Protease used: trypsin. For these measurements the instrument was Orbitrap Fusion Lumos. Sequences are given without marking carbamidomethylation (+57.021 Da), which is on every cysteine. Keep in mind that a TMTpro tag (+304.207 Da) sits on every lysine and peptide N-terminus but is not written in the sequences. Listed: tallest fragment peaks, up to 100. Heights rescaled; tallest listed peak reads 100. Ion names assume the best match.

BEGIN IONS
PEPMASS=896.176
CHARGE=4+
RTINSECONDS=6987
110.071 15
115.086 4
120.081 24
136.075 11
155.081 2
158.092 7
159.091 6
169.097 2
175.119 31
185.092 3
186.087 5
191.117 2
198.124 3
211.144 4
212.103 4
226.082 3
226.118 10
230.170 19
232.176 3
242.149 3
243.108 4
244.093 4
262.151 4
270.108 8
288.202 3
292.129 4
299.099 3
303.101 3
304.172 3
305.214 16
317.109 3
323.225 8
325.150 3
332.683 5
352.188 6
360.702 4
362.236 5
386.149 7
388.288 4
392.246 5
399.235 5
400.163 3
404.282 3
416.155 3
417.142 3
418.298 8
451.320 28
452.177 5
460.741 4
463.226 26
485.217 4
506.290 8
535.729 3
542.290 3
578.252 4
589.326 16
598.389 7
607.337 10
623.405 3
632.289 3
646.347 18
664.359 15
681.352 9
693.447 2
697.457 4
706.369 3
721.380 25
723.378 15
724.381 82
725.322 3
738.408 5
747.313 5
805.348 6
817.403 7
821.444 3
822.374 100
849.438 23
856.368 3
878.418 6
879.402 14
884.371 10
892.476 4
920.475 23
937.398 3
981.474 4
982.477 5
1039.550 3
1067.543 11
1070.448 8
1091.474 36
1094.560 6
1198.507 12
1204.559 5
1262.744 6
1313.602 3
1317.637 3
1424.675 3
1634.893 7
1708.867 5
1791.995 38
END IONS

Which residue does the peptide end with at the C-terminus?
The residue is arginine (R).

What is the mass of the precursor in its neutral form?
First m/z − 1.00728, then × 4: 3580.675 Da.

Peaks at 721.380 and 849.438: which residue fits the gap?
The two peaks differ by 128.058; this matches glutamine (Q), residue mass 128.059.

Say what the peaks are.
m/z 175.119: y1
m/z 262.151: y2
m/z 463.226: y4
m/z 578.252: y5
m/z 725.322: y6
m/z 822.374: y7
m/z 937.398: y8
m/z 1091.474: y10
m/z 1204.559: y11
m/z 1317.637: y12
m/z 392.246: b1
m/z 506.290: b2
m/z 607.337: b3
m/z 664.359: b4
m/z 721.380: b5
m/z 849.438: b6
m/z 920.475: b7
m/z 1067.543: b8
m/z 158.092: y1-NH3
m/z 805.348: y7-NH3
m/z 589.326: b3-H2O
m/z 646.347: b4-H2O
m/z 821.444: a6
m/z 892.476: a7
m/z 1039.550: a8
m/z 155.081: internal-PG
m/z 186.087: internal-GQ
m/z 198.124: internal-PQ-CO
m/z 211.144: internal-LP
m/z 226.118: internal-PQ
m/z 242.149: internal-QI
m/z 243.108: internal-GGQ
m/z 270.108: internal-PGD
m/z 299.099: internal-DNS-H2O
m/z 317.109: internal-DNS
m/z 386.149: internal-PQC
m/z 400.163: internal-FDH
m/z 485.217: internal-PQCV
m/z 632.289: internal-PQCVF
m/z 747.313: internal-PQCVFD
m/z 110.071: immonium H
m/z 120.081: immonium F
m/z 159.091: immonium W
m/z 305.214: tag ion

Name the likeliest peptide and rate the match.
* SNTGGQAFPQCVFDHWQILPGDPFDNSSR [99%]

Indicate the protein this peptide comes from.
Elongation factor 2 (Eef2, P58252), residues 802 to 830.

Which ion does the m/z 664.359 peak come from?
The annotation at m/z 664.359 is b4, which stands for the first 4 residues (SNTG), charge 1+.

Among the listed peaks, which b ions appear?
b1, b2, b3, b4, b5, b6, b7 and b8.